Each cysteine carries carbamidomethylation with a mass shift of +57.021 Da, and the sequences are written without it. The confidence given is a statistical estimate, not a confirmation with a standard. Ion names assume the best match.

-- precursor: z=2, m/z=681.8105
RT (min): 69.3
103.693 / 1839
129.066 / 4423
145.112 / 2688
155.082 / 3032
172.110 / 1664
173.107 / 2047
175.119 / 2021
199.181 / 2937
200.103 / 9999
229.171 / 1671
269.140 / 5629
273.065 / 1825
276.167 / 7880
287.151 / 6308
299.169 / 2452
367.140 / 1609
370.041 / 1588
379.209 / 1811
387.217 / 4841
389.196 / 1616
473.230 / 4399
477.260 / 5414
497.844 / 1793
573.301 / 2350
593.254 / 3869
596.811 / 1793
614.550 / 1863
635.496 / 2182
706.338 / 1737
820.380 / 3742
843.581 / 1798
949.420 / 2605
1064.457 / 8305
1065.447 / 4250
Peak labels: {"175.119": "y1", "276.167": "y2", "593.254": "y5", "706.338": "y6", "820.380": "y7", "949.420": "y8", "1064.457": "y9", "129.066": "b2", "200.103": "b3", "299.169": "b4", "172.110": "a3"}
Peptide call: GAAVDENLSDDTR
Confidence: very strong
Alternatives: none
PTMs: none | Monoisotopic mass: 1361.6059 Da | Error: +0.4 ppm | Bonds covered: 9 of 12 | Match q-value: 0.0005 | Source protein: Small ribosomal subunit protein uS5c (LOC112290440, A0A2K1L6W8) | Species: Physcomitrium patens | Observed mass: 1361.606 Da

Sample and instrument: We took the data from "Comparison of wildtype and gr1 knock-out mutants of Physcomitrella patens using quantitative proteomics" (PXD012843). Organism(s): Physcomitrium patens. Sample details: material: protonema; treatment: low light; mixed genotypes: wild type background (plastid roGFP2 sensor line) and gr1 knockout. Digested with trypsin. Mass spectrometer: Q Exactive. Fragmentation method: HCD.